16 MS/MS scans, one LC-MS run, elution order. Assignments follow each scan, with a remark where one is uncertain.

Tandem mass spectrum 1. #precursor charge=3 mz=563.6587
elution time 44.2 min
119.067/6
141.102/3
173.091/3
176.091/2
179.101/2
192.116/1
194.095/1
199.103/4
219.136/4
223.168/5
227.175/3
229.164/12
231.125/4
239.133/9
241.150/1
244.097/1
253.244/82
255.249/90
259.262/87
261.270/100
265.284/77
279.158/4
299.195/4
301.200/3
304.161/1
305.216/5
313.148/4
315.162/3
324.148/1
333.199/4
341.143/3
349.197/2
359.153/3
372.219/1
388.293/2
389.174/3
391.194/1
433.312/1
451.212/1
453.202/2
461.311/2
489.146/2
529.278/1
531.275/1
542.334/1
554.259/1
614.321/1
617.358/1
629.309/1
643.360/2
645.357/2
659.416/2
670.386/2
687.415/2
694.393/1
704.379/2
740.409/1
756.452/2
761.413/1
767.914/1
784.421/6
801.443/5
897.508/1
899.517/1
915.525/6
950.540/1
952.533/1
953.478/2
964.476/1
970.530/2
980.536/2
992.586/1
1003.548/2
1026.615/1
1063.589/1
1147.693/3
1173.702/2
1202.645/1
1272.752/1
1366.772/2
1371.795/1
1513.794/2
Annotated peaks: y3 +PQD at 359.15, b1 +(+304.21)-R at 461.31, b3 +PE at 687.42, b4 +N at 801.44, y2-H2O at 244.10, y3-H2O at 341.14, b3-NH3 at 670.39, b4-NH3 at 784.42, a1 at 433.31, a3 at 659.42, tag ion at 305.22
Proposed sequence: (+304.21)-RPENPK(+304.21)PQD, 35% / another sequence or form, 65%
Observed mass: 1687.954 Da

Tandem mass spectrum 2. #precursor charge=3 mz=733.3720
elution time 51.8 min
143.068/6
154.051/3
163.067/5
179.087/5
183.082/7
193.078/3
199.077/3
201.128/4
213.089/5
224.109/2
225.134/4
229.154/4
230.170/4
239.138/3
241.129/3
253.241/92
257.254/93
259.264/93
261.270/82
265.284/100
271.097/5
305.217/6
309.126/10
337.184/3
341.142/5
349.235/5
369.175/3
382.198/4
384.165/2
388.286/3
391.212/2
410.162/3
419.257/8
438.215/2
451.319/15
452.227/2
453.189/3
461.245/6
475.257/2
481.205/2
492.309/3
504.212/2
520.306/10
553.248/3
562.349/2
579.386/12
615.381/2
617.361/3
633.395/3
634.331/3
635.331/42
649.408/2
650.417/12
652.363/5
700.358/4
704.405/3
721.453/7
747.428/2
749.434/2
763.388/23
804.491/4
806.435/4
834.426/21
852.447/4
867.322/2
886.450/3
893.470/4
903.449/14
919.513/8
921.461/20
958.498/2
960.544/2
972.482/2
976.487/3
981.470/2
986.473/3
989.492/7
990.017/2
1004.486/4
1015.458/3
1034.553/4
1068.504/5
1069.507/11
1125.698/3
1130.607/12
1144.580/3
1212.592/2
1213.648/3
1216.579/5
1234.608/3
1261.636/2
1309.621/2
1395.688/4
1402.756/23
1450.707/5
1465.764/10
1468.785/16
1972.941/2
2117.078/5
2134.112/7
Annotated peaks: y1 +K(+304.21) at 451.32, y2 +Q at 579.39, y3 +A at 650.42, y4 +A at 721.45, y5 +T(-18.01) at 804.49, y8 +PDN at 1130.61, b1 +(+304.21)-N at 419.26, b2 +T at 520.31, b3 +D at 635.33, b4 +Q at 763.39, b5 +A at 834.43, b6 +S at 921.46, b7 +M(+15.99) at 1068.50, y2-NH3 at 562.35, y3-NH3 at 633.40, y9-CH4SO at 1213.65, b6-H2O at 903.45, b9-CH4SO at 1216.58, a2 at 492.31, a5 at 806.44, a6 at 893.47, internal PDNT(-18.01)A at 481.21, tag ion at 305.22
Proposed sequence: (+304.21)-NTDQASM(+15.99)PDNT(-18.01)AAQK(+304.21), 55% / (+304.21)-NTDQASM(+15.99)PD(-18.01)NTAAQK(+304.21), 30% / another sequence or form, 15%
Observed mass: 2197.094 Da

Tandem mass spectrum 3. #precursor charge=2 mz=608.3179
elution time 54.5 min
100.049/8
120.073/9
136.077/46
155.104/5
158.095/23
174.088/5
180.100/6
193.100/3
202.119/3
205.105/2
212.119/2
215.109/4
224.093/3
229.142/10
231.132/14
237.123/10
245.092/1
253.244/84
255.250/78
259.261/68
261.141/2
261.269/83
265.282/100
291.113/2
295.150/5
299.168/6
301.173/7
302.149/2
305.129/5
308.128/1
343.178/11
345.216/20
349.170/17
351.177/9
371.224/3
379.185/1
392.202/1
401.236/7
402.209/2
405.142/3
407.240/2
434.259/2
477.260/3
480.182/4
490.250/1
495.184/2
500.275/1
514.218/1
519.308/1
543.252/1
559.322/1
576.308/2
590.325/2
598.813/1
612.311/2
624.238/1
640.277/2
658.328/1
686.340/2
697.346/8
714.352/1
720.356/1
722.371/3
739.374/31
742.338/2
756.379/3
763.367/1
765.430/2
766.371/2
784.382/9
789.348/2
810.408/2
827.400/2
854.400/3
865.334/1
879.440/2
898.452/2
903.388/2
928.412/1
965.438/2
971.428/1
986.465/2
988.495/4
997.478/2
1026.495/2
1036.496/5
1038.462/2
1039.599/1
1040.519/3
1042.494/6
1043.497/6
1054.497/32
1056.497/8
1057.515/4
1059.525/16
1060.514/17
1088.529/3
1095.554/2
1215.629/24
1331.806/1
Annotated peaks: y6 at 576.31, y7 +Y at 739.37, y8 +D at 854.40, b2 +(+304.21)-GD at 477.26, b4 +YG at 697.35, b5 +S at 784.38, y1-NH3 at 158.10, y3-NH3 at 302.15, b5-H2O at 766.37, b6-H2O at 879.44, a5 at 756.38, parent at 1215.63, Imm-Y at 136.08
Proposed sequence: (+304.21)-GDYGSLSGR, 75% / another sequence or form, 25%
Observed mass: 1214.621 Da

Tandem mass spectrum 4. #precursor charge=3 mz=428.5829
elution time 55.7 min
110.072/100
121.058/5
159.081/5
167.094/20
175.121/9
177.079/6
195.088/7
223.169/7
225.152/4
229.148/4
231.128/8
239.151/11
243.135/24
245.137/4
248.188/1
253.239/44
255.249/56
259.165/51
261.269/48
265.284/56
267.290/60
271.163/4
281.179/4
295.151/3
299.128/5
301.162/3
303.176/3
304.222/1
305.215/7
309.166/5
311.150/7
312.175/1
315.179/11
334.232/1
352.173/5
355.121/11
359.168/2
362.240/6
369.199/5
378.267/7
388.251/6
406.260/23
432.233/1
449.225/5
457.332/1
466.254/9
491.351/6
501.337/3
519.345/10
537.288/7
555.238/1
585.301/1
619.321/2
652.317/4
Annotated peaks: y1 +R at 175.12, y2 +H at 312.18, y3 +G at 369.20, y4 +P at 466.25, y5 +A at 537.29, y6 +D at 652.32, b1 +(+304.21)-T at 406.26, b2 +I at 519.35, y2-NH3 at 295.15, y3-NH3 at 352.17, y4-NH3 at 449.23, b2-H2O at 501.34, a1 at 378.27, a2 at 491.35, Imm-H at 110.07, tag ion at 305.22
Proposed sequence: (+304.21)-TIIDAPGHR, 98%
Elemental formula: C50[13C]7H95N15[15N]2O16; Observed mass: 1282.727 Da; Peptide ends: one end was not made by the enzyme

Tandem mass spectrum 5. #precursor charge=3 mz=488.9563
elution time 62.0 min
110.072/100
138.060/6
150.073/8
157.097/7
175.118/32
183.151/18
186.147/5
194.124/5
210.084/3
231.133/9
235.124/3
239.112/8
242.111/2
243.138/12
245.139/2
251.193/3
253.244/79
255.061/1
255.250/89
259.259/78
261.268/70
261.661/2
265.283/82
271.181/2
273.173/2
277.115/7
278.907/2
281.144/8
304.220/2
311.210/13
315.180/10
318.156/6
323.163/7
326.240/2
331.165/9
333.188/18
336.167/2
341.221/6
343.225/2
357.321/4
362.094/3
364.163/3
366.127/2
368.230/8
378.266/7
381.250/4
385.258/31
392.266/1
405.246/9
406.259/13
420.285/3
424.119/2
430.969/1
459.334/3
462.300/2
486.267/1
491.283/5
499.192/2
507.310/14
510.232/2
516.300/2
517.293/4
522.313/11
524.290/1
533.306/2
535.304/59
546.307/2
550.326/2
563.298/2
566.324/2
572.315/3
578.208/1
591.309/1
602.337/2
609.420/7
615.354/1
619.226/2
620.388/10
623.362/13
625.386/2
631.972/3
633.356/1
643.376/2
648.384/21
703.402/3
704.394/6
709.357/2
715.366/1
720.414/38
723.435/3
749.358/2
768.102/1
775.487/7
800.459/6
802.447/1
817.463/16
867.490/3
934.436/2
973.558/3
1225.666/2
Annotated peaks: y1 +R at 175.12, y3 +PI at 385.26, y4 +H at 522.31, y4++ at 261.66, y5 +T at 623.36, y6 +P at 720.41, y7 +P at 817.46, b1 +(+304.21)-T at 406.26, b2 +E at 535.30, b3 +L at 648.38, y2-NH3 at 271.18, y3-NH3 at 368.23, b2-H2O at 517.29, a1 at 378.27, a2 at 507.31, a3 at 620.39, internal PTH-H2O at 318.16, internal PTH at 336.17, Imm-H at 110.07
Proposed sequence: (+304.21)-TELPPTHPIR, 99%
Elemental formula: C60[13C]7H110N16[15N]2O18; Observed mass: 1463.847 Da; Peptide ends: one end was not made by the enzyme

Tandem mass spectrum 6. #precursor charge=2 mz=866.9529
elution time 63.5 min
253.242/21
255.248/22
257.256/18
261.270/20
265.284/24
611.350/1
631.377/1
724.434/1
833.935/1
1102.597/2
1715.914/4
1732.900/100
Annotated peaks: y2 +C(+57.02)K(+304.21) at 611.35, y3 +I at 724.43, parent at 1732.90
Proposed sequence: (+304.21)-GTQDSTDIC(+57.02)K(+304.21), 60% / another sequence or form, 40%
Observed mass: 1731.891 Da

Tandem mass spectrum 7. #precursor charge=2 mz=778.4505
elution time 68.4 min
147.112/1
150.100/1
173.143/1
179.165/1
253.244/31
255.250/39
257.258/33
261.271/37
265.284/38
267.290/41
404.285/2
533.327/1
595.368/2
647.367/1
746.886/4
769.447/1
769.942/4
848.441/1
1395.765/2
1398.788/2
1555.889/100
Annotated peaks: y3 +GSK(+304.21) at 595.37, b1 +(+304.21)-V at 404.29, b2 +E at 533.33, b3 +N at 647.37, b6 +GGS at 848.44, parent-H2O++ at 769.45, parent-NH3++ at 769.94, parent at 1555.89
Proposed sequence: (+304.21)-VENGGSLGSK(+304.21), 85% / another sequence or form, 15%
Elemental formula: C54[13C]14H116N14[15N]4O22; Observed mass: 1554.886 Da; Peptide ends: one end was not made by the enzyme

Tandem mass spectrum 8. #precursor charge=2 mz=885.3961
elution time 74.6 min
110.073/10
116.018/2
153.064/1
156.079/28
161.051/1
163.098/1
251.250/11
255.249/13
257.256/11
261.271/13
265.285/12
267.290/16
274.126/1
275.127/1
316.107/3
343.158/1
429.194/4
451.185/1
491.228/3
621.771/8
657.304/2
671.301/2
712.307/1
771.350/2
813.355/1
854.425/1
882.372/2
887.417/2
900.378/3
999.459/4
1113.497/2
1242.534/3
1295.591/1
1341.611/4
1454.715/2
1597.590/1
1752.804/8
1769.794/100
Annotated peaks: y1 +H at 156.08, y2 +C(+57.02) at 316.11, y3 +I at 429.19, y5 +EV at 657.30, y6 +N at 771.35, b3 +(+304.21)-SC(+57.02)C(+57.02) at 712.31, b4 +T at 813.36, b5 +S at 900.38, b6 +V at 999.46, b7 +N at 1113.50, b8 +E at 1242.53, b9 +V at 1341.61, b10 +I at 1454.72, b5-H2O at 882.37, parent at 1769.79, Imm-H at 110.07
Proposed sequence: (+304.21)-SC(+57.02)C(+57.02)TSVNEVIC(+57.02)H, 99%
Elemental formula: C64[13C]7H117N19[15N]2O25S3; Observed mass: 1768.778 Da; Peptide ends: one end was not made by the enzyme

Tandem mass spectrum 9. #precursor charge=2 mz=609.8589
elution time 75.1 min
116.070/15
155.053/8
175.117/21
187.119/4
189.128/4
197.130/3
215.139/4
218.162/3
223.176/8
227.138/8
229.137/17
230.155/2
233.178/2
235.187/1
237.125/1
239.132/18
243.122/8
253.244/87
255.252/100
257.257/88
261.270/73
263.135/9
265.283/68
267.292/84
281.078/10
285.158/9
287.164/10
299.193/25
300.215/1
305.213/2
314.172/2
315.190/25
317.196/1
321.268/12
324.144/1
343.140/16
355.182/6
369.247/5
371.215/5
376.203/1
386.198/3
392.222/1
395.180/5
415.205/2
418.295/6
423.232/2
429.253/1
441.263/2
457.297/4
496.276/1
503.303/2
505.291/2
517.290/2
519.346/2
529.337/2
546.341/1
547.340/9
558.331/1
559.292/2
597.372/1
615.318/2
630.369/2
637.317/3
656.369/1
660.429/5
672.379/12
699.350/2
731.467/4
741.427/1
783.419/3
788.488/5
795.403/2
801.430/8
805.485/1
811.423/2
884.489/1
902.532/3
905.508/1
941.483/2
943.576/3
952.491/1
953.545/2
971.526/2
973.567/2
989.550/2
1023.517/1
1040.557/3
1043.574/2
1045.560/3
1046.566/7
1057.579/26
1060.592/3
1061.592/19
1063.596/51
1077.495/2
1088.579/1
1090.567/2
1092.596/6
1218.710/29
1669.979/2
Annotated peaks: y1 +R at 175.12, y3 +AA at 317.20, y6 +AGN at 559.29, y7 +L at 672.38, y8 +E at 801.43, b1 +(+304.21)-L at 418.30, b2 +E at 547.34, b3 +L at 660.43, b4 +A at 731.47, b5 +G at 788.49, b6 +N at 902.53, b7 +A at 973.57, y8-H2O at 783.42, b2-H2O at 529.34, a2 at 519.35, parent at 1218.71, tag ion at 305.21
Proposed sequence: (+304.21)-LELAGNAAR, 90%
Elemental formula: C46[13C]7H92N14[15N]2O16; Observed mass: 1217.703 Da; Peptide ends: one end was not made by the enzyme

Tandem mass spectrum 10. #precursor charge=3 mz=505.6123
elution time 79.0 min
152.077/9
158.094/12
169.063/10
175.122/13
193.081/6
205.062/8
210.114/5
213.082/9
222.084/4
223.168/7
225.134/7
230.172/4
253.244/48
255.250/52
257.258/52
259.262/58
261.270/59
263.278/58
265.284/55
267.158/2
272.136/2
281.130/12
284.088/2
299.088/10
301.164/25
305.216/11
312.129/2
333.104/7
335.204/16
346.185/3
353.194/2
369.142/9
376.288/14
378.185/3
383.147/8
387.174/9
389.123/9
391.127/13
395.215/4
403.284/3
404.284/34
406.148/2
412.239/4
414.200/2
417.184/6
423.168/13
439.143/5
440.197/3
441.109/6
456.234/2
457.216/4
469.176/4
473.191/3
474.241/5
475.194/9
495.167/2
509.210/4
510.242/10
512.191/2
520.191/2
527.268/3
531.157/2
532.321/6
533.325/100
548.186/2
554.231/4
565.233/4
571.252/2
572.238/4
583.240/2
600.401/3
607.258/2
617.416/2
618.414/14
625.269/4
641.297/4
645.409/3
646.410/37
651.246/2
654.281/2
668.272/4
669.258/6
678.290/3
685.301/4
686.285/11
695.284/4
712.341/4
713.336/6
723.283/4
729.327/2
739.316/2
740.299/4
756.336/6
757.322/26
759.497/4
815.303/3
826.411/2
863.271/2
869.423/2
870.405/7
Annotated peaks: y1 +R at 175.12, y3 +GN at 346.19, y4 +Q at 474.24, y5 +D(-18.01) at 571.25, y6 +N at 685.30, y7 +A at 756.34, y8 +I at 869.42, b1 +(+304.21)-V at 404.28, b2 +E at 533.33, b3 +I at 646.41, b4 +I at 759.50, y1-NH3 at 158.09, y2-NH3 at 272.14, y4-H2O at 456.23, y4-NH3 at 457.22, y5-NH3 at 554.23, y6-NH3 at 668.27, y7-NH3 at 739.32, a1 at 376.29, a3 at 618.41, tag ion at 305.22
Proposed sequence: (+304.21)-VEIIAND(-18.01)QGNR, 90%
Elemental formula: C58[13C]7H108N18[15N]2O21; Observed mass: 1513.815 Da

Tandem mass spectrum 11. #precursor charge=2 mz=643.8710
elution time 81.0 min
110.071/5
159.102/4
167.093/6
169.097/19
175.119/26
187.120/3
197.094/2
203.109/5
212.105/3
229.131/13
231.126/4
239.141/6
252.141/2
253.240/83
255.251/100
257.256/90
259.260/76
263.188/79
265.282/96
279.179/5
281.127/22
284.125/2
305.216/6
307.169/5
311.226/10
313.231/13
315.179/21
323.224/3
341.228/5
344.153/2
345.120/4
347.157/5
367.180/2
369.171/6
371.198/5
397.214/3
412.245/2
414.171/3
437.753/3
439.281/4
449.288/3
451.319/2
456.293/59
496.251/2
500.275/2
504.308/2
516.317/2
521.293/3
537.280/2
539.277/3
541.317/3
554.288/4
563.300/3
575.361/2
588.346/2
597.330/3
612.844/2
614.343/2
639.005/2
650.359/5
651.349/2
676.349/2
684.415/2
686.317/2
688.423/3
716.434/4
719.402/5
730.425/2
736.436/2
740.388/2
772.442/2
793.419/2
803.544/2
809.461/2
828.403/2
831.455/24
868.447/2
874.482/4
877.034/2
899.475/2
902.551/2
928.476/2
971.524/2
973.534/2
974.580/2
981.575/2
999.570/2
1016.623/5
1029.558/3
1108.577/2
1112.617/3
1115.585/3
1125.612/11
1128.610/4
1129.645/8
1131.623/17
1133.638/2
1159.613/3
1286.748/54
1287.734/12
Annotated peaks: y1 +R at 175.12, y4 +PAL at 456.29, y6 +ID at 684.42, b2 +(+304.21)-PN at 516.32, b4 +SI at 716.43, b5 +D at 831.46, b8 +PAL at 1112.62, y3-H2O at 341.23, y5-NH3 at 554.29, y8-NH3 at 868.45, parent at 1286.75, tag ion at 305.22
Proposed sequence: (+304.21)-PNSIDPALR, 45% / another sequence or form, 55%
Observed mass: 1285.727 Da

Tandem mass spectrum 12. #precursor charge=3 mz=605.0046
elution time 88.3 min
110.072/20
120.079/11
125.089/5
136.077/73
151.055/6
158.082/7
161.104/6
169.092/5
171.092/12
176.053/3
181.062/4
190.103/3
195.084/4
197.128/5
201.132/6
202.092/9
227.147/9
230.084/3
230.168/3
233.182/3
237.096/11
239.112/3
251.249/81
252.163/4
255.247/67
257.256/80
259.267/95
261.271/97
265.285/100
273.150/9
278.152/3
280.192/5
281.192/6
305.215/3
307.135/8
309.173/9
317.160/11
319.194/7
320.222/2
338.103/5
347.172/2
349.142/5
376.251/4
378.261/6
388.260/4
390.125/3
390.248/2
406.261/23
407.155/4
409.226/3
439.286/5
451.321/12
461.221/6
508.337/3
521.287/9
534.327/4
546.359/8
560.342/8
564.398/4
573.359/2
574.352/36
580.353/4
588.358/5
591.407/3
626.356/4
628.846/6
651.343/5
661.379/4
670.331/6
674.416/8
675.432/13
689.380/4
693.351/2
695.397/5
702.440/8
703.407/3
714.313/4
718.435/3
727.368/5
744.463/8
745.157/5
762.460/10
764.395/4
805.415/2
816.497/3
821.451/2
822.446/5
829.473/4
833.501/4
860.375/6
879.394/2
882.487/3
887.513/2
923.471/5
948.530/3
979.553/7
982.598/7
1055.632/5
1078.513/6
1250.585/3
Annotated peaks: y1 +K(+304.21) at 451.32, y2 +L at 564.40, y3 +E(-18.01) at 675.43, y4 +S at 762.46, y5 +A at 833.50, y6 +D at 948.53, b1 +(+304.21)-T at 406.26, b3 +PA at 574.35, y4-H2O at 744.46, a1 at 378.26, a3 at 546.36, Imm-Y at 136.08, tag ion at 305.22
Proposed sequence: (+304.21)-TPAQYDASE(-18.01)LK(+304.21), 55% / (+304.21)-TPAQYDAS(-18.01)ELK(+304.21), 20% / another sequence or form, 25%
Observed mass: 1811.992 Da

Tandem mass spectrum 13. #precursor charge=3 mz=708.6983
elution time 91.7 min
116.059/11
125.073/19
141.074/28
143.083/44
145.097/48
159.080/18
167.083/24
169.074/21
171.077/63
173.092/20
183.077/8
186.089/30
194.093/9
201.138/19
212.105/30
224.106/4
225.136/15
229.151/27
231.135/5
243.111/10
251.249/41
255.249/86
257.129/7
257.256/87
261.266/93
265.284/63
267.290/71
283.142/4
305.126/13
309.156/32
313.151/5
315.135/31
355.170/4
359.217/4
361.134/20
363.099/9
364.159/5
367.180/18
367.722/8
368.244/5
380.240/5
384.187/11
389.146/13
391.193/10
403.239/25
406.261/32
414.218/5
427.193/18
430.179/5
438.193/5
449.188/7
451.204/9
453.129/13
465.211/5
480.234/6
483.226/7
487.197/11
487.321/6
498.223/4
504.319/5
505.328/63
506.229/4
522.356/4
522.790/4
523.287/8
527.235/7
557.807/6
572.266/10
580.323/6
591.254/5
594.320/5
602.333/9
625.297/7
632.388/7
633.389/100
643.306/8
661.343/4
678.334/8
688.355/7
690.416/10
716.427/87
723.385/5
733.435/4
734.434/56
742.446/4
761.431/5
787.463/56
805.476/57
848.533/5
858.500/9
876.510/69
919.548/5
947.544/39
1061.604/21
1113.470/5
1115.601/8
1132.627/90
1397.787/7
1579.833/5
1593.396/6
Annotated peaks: b1 +(+304.21)-T at 406.26, b2 +V at 505.33, b3 +Q at 633.39, b4 +T at 734.43, b5 +A at 805.48, b6 +A at 876.51, b7 +A at 947.54, b8 +N at 1061.60, b9 +A at 1132.63, y3-NH3 at 315.14, b2-H2O at 487.32, b4-H2O at 716.43, b5-H2O at 787.46, b6-H2O at 858.50, b9-NH3 at 1115.60, a7 at 919.55
Proposed sequence: (+304.21)-TVQTAAANAASTAATSAAQN, 90%
Elemental formula: C80[13C]7H147N25[15N]2O34; Observed mass: 2123.073 Da; Peptide ends: one end was not made by the enzyme

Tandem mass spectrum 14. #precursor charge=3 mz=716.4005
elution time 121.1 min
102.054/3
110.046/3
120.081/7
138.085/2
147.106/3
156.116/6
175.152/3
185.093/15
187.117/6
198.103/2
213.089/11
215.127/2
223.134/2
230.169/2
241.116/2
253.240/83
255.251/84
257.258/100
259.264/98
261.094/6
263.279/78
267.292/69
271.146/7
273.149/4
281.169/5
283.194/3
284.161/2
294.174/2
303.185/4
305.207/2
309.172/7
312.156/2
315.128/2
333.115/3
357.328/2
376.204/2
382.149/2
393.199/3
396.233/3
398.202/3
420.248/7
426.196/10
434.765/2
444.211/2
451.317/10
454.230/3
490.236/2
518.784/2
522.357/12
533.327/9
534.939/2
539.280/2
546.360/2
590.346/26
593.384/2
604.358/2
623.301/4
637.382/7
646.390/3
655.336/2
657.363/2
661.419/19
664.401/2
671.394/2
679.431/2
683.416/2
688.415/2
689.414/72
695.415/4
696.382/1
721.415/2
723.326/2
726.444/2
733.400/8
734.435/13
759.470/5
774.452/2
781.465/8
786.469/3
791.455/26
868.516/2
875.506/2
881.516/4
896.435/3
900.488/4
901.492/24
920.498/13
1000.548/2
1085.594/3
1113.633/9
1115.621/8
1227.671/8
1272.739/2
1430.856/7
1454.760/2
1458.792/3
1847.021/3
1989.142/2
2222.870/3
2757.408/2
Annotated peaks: y1 +K(+304.21) at 451.32, y2 +A at 522.36, y3 +D at 637.38, y4 +P at 734.44, y5 +G at 791.46, y5++ at 396.23, y6 +E at 920.50, y11 at 1458.79, b1 +(+304.21)-D at 420.25, b2 +I at 533.33, b3 +G at 590.35, b4 +V at 689.41, b5 +P at 786.47, b6 +D at 901.49, b7 +V at 1000.55, b9 +NI at 1227.67, b4-H2O at 671.39, a4 at 661.42, internal VPD at 312.16, internal PDVN at 426.20, internal PDVNI at 539.28, Imm-E at 102.05
Proposed sequence: (+304.21)-DIGVPDVNIEGPDAK(+304.21), 99%
Elemental formula: C82[13C]14H157N19[15N]4O31; Observed mass: 2146.180 Da; Peptide ends: one end was not made by the enzyme

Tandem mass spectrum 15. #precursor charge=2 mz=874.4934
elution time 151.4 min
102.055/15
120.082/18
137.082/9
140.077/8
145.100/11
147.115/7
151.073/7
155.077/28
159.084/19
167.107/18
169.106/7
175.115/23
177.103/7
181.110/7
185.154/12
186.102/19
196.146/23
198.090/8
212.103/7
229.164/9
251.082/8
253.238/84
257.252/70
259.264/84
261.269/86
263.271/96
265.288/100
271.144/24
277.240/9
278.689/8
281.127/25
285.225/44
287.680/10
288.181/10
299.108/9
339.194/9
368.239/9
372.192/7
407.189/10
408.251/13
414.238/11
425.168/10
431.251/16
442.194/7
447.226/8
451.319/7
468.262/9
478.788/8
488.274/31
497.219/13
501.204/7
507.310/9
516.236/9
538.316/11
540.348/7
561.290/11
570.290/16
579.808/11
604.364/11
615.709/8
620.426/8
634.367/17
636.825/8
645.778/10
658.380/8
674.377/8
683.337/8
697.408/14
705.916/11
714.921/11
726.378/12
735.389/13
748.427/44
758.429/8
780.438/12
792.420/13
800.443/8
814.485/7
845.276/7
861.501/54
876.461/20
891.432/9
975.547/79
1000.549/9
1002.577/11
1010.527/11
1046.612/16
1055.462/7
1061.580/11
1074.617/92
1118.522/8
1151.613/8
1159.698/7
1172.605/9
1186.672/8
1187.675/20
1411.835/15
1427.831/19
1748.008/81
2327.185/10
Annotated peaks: y5 at 561.29, y6 +I at 674.38, y9 +LNV at 1000.55, b3 +(+304.21)-TLD at 634.37, b5 +GG at 748.43, b6 +L at 861.50, b7 +N at 975.55, b8 +V at 1074.62, b9 +I at 1187.68, b11-NH3 at 1411.84, a9 at 1159.70, Imm-E at 102.06
Proposed sequence: (+304.21)-TLDGGLNVIQLETA, 60% / another sequence or form, 40%
Observed mass: 1746.972 Da

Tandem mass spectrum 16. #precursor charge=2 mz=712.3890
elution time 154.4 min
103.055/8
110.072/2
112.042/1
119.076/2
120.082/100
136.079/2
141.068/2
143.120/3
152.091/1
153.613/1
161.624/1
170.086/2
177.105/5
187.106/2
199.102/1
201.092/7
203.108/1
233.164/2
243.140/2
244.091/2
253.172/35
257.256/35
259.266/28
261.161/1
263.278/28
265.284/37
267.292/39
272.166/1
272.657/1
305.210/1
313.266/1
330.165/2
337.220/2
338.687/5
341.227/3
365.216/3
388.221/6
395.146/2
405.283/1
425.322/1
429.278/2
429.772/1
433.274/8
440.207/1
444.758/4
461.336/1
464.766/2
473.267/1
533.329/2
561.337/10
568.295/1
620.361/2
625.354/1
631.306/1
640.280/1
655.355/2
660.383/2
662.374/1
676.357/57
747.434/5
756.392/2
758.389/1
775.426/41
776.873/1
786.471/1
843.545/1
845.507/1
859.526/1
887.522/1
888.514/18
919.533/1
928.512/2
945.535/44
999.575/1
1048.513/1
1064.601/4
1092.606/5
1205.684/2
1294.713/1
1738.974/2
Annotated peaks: b1 +(+304.21)-Q at 433.27, b2 +Q at 561.34, b3 +D at 676.36, b4 +V at 775.43, b5 +L at 888.51, b6 +G at 945.54, b7 +F at 1092.61, b8 +L at 1205.68, b4-NH3 at 758.39, b6-NH3 at 928.51, a1 at 405.28, a2 at 533.33, a4 at 747.43, internal FL-CO at 233.16, internal QD at 244.09, internal FL at 261.16, Imm-F at 120.08
Proposed sequence: (+304.21)-QQDVLGFLEA, 99%
Elemental formula: C58[13C]7H103N13[15N]2O20; Observed mass: 1422.763 Da; Peptide ends: one end was not made by the enzyme

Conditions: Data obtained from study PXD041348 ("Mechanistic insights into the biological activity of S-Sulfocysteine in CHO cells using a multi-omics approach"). In terms of species, the sample is from Cricetulus griseus. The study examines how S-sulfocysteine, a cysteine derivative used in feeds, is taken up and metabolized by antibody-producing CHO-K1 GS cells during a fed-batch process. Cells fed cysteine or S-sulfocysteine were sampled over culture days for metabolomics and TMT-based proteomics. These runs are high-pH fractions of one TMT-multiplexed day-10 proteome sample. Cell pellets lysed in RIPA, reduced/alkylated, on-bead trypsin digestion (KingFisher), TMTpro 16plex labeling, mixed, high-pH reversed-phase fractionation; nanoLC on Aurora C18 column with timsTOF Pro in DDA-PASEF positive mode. Sample details: run type: fraction series; strain: CHO-K1 GS; material: cells; extract: tryptic peptides, high pH reversed-phase fraction; fraction: fraction 2. Digestion: trypsin. The instrument in this experiment was timsTOF Pro.